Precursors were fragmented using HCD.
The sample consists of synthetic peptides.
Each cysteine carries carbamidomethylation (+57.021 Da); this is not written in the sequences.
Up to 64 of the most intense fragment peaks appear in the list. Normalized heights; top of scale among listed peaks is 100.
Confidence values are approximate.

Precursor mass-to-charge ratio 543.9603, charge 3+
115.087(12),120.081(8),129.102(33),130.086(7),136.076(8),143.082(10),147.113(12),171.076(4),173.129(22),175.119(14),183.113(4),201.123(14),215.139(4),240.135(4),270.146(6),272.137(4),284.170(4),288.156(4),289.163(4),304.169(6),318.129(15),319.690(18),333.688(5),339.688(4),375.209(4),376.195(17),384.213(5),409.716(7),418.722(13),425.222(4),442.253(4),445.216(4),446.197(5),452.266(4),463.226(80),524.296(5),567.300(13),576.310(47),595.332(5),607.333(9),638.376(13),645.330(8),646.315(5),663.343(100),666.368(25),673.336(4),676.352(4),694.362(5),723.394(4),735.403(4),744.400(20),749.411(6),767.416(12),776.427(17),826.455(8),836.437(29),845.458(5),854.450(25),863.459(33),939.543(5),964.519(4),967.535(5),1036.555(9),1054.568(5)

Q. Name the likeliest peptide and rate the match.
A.
* AAPRGNVTSLSLSSNR (99%)

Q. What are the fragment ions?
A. y1 175.119, y2 289.163, y3 376.195, y4 463.226, y5 576.310, y6 663.343, y7 776.427, y8 863.459, y14 2+ 744.400, b2 143.082, b3 240.135, b6 567.300, b7 666.368, b7 2+ 333.688, b8 767.416, b8 2+ 384.213, b9 854.450, b10 967.535, b11 1054.568, y2-NH3 272.137, y4-H2O 445.216, y4-NH3 446.197, y6-H2O 645.330, y6-NH3 646.315, b8-H2O 749.411, b8-H2O 2+ 375.209, b9-H2O 836.437, b9-H2O 2+ 418.722, b11-H2O 1036.555, a2 115.087, a7 638.376, a9 826.455, a10 939.543, VT-CO internal 173.129, VT-H2O internal 183.113, VT internal 201.123, VTS-H2O internal 270.146, VTS internal 288.156, PRGNV internal 524.296